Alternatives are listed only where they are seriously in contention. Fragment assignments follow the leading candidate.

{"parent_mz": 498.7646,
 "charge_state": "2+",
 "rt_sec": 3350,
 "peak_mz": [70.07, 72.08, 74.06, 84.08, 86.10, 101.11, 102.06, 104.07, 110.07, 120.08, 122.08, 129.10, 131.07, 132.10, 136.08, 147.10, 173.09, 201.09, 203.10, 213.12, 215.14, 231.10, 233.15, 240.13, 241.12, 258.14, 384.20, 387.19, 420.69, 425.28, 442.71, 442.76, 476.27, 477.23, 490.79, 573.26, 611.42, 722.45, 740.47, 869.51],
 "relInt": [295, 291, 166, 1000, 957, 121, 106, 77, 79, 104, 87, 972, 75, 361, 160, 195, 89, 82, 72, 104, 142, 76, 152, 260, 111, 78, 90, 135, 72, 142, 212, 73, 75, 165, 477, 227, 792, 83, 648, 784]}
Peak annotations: y1 +L = 132.10; y2 +T = 233.15; b2 +TT = 203.10; b4 +SP = 387.19; y2-H2O = 215.14; a1 = 74.06; immonium P = 70.07; immonium L/I = 86.10; immonium Y = 136.08
Top hit: TTSPITYTL (80%); KETLYETI (10%)
Measured neutral mass: 995.515 Da

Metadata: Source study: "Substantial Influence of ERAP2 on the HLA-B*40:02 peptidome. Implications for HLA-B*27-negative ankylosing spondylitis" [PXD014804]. The sample under study is from Homo sapiens. Experimental condition: strain: HMy2.C1R transfected with HLA-B*40:02; material: B lymphoblastoid cells; extract: HLA class I-bound peptides (W6/32 immunoaffinity, acid elution). Prep note: protease digestion skipped. Setup: Q Exactive, HCD.